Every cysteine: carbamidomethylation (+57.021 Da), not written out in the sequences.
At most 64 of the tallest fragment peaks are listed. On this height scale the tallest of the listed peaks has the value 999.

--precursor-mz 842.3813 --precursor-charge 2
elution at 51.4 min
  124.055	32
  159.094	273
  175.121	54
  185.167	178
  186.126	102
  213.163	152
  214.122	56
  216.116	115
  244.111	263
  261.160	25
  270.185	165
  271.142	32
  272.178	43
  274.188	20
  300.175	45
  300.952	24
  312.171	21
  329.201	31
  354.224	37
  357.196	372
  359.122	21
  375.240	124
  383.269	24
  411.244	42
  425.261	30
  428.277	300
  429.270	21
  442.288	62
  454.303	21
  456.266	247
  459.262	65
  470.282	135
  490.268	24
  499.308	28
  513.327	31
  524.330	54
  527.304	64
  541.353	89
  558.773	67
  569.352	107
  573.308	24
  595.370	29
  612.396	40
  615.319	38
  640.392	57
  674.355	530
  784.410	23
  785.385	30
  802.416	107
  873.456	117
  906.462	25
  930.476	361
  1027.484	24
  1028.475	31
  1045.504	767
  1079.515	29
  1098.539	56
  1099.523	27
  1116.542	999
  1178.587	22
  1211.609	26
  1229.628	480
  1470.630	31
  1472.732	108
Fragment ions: 159.094 (imm. W), 186.126 (a2), 214.122 (b2), 261.160 (y2), 271.142 (b3), 459.262 (y4), 573.308 (y5), 906.462 (y7), 1470.630 (y12)
Candidate: NVGMDTCWFNPTNK
ID confidence: 0.90
Modified residues: only the fixed ones; Molecular formula: C72H106N20O23S2; Calculated mass: 1682.7181 Da; Error: +17.8 ppm; Share of listed intensity explained: 8%; Cleavages seen: 6 of 13; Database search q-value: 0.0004; Species: Carnobacterium maltaromaticum

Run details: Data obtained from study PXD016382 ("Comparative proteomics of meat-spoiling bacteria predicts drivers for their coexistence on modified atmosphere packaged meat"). The sample: material: bacterial cells; medium: meat simulation medium; time: exponential growth phase. Digestion: trypsin. Instrument used: Q Exactive HF-X. Fragmentation used: HCD.